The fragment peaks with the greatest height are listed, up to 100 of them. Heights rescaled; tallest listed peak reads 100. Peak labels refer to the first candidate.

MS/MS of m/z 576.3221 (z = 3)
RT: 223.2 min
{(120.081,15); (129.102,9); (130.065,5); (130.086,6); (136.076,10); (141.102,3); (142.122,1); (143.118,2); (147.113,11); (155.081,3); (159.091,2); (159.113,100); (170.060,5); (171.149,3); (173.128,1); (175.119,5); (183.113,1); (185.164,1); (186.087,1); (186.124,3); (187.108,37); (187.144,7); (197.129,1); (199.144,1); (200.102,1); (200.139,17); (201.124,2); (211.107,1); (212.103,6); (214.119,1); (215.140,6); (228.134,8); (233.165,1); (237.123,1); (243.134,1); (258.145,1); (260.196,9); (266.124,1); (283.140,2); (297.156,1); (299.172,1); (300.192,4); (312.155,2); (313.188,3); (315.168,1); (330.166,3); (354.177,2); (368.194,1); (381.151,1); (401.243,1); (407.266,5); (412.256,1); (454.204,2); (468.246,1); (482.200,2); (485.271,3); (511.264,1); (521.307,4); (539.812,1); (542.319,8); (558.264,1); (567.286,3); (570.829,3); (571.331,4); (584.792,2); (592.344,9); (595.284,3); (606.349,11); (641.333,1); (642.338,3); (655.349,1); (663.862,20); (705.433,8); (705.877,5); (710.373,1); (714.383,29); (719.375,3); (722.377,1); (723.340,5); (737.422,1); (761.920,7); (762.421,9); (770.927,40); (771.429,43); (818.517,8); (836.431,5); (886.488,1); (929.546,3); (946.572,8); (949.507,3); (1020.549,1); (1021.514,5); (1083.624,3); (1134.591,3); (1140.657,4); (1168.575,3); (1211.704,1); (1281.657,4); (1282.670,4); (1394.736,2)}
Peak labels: 159.11 is a2 | 771.43 is y14++ 13C | 770.93 is y14++ | 187.11 is b2 | 714.38 is y13++ | 663.86 is y12++ | 120.08 is imm. F | 147.11 is y1 | 606.35 is y11++ | 592.34 is y5 | 762.42 is y14-NH3++ | 129.10 is y1-H2O | 260.20 is y2 | 946.57 is y8 | 818.52 is y7 | 542.32 is y9++ | 705.43 is y6 | 761.92 is y14-H2O++ | 187.14 is int LT-CO | 130.09 is y1-NH3 | 215.14 is int LT | 407.27 is y3 | 705.88 is y13-NH3++ | 571.33 is y10++ 13C | 521.31 is y4 | 1140.66 is y10 | 300.19 is b3 | 330.17 is int LTD | 570.83 is y10++ | 929.55 is y8-NH3 | 1083.62 is y9 | 312.16 is int LTD-H2O | 197.13 is int LT-H2O | 266.12 is int HQ | 655.35 is y12-NH3++ | 412.26 is int LLAN | 186.09 is int AN | 299.17 is int LAN | 401.24 is b4 | 381.15 is int DAGH
Best candidate: SVLTDAGHQLLANFLK
Certainty: confident
Modified residues: none | Elemental formula: C78H127N21O23 | Theoretical neutral mass: 1725.9414 Da | Precursor mass error: +1.8 ppm | Bonds covered: 14 of 15 | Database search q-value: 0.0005 | Observed mass: 1725.944 Da | Termini: one end was not made by the enzyme | Order not fixed by the main ion series: S1-V2

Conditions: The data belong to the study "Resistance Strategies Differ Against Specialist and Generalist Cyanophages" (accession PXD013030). Sample details: organism: Synechococcus; treatment: cyanophage infection. Proteolysis: trypsin. Peptides were fragmented with HCD and the spectra were recorded on Q Exactive.